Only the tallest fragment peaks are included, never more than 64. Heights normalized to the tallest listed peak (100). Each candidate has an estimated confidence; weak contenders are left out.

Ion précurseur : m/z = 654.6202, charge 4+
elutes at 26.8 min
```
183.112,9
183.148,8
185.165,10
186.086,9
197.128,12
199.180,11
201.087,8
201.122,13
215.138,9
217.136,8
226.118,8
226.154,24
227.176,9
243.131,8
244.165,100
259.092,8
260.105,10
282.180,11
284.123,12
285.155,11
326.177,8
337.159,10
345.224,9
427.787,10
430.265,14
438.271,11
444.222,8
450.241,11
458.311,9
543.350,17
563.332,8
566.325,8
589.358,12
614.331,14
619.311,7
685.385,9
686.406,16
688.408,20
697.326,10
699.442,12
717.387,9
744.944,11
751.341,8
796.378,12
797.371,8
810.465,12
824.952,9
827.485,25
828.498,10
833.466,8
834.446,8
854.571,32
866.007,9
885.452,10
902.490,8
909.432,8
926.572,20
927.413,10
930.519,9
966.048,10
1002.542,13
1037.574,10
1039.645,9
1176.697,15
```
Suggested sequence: AVLGMAAAAEELLAQHLVQGVISVPK
Est. probability: 99%
Modified residues: none | Calculated mass: 2614.4516 Da | Protein's organism: Mus musculus | Neutral mass: 2614.452 Da | Order not fixed by the main ion series: A1-A7, E11-L12, A14-Q15, G20-V21, S23-V24, P25-K26
Labelled peaks: 244.165 [y_2], 430.265 [y_4], 543.350 [y_5], 699.442 [y_7], 827.485 [y_8], 926.572 [y_9], 1039.645 [y_10], 1176.697 [y_11], 688.408 [y_13^2], 744.944 [y_14^2], 866.007 [y_16^2], 930.519 [y_17^2], 966.048 [y_18^2], 614.331 [b_7], 885.452 [b_10], 226.154 [y_2-H2O], 810.465 [y_8-NH3], 260.105 [GMA internal], 285.155 [VQG internal], 337.159 [AQH internal]

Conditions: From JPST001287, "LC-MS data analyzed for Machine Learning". Source species: Mus musculus. Sample conditions: strain: C57BL/6; material: liver; health: healthy adult male; extract: tryptic and Lys-C peptides. The digest was prepared with trypsin. The experiment used Q Exactive as its mass spectrometer.